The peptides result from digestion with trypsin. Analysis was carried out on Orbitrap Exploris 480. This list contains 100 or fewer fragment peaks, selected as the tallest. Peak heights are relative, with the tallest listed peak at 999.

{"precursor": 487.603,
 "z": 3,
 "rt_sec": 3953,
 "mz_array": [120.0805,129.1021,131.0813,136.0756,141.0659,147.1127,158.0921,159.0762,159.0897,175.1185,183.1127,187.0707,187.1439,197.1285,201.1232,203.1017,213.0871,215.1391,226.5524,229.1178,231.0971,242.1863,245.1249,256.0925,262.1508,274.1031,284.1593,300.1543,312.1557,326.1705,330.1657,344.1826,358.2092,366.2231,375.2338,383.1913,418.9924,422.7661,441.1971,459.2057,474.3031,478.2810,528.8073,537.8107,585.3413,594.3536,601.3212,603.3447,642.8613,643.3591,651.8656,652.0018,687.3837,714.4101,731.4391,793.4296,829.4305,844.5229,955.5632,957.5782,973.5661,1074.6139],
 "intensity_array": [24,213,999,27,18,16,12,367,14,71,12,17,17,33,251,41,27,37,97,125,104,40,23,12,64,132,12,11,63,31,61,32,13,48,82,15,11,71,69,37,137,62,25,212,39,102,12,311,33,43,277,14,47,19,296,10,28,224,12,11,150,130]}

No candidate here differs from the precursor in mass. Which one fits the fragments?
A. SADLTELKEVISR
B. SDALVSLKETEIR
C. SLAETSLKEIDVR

The answer is A, SADLTELKEVISR. b and y ions with a match: 17 for A, 6 for B and 3 for C.

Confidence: 99%
Peak labels:
- y1, 175.1185
- y2, 262.1508
- y3, 375.2338
- y4, 474.3031
- y5, 603.3447
- y6, 731.4391
- y6++, 366.2231
- y7, 844.5229
- y7++, 422.7661
- y8, 973.5661
- y9, 1074.6139
- y9++, 537.8107
- y10++, 594.3536
- y11++, 651.8656
- y12++, 687.3837
- b2, 159.0762
- b3, 274.1031
- y1-NH3, 158.0921
- y2-NH3, 245.1249
- y3-NH3, 358.2092
- y6-NH3, 714.4101
- y8-H2O, 955.5632
- y8-H2O++, 478.2810
- y9-H2O++, 528.8073
- y11-H2O++, 642.8613
- y11-NH3++, 643.3591
- b2-H2O, 141.0659
- b3-H2O, 256.0925
- a2, 131.0813
- int. IS-H2O, 183.1127
- int. AD, 187.0707
- int. LT-CO, 187.1439
- int. LT-H2O, 197.1285
- int. IS, 201.1232
- int. TE-CO, 203.1017
- int. TE-H2O, 213.0871
- int. LT, 215.1391
- int. DL, 229.1178
- int. TE, 231.0971
- int. LK, 242.1863
- int. ADL, 300.1543
- int. DLT-H2O, 312.1557
- int. LTE-H2O, 326.1705
- int. DLT, 330.1657
- int. LTE, 344.1826
- int. DLTE, 459.2057